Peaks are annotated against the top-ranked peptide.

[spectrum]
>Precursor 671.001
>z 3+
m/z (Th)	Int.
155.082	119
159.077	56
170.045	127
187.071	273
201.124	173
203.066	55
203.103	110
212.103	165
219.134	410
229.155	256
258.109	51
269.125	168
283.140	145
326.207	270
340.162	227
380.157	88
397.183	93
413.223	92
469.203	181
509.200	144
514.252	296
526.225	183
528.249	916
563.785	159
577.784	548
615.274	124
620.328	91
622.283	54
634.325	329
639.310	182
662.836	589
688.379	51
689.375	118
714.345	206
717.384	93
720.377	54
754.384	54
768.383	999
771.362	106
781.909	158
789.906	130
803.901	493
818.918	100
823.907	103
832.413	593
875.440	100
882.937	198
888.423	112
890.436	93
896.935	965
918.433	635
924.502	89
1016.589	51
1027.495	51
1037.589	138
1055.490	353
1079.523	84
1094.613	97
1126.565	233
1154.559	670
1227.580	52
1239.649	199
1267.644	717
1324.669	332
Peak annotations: {"219.134": "y2 +VT", "615.274": "b5", "714.345": "b6 +V", "771.362": "b7 +G", "918.433": "b8 +F", "1055.490": "b9 +H", "528.249": "b9++", "1154.559": "b10 +V", "577.784": "b10++", "1267.644": "b11 +L", "634.325": "b11++", "1324.669": "b12 +G", "662.836": "b12++", "768.383": "b14++ +PN", "803.901": "b15++ +A", "832.413": "b16++ +G", "896.935": "b17++ +E", "201.124": "y2-H2O", "823.907": "b16-NH3++", "888.423": "b17-NH3++", "203.066": "a2", "890.436": "a8", "1027.495": "a9", "1126.565": "a10", "1239.649": "a11", "155.082": "internal GP", "159.077": "internal GE-CO", "187.071": "internal GE", "212.103": "internal PN", "258.109": "internal AGE", "269.125": "internal GPN", "283.140": "internal PNA", "340.162": "internal GPNA", "469.203": "internal PNAGE"}
Rank 1: DDERVVGFHVLGPNAGEVT (prob. 99%)
Calculated monoisotopic mass: 2009.9807 Da
Bonds covered: 12 of 18
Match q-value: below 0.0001

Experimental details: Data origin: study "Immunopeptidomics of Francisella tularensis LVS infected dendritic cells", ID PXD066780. The peptides were not produced by a protease digestion step. The spectra were recorded on Q Exactive.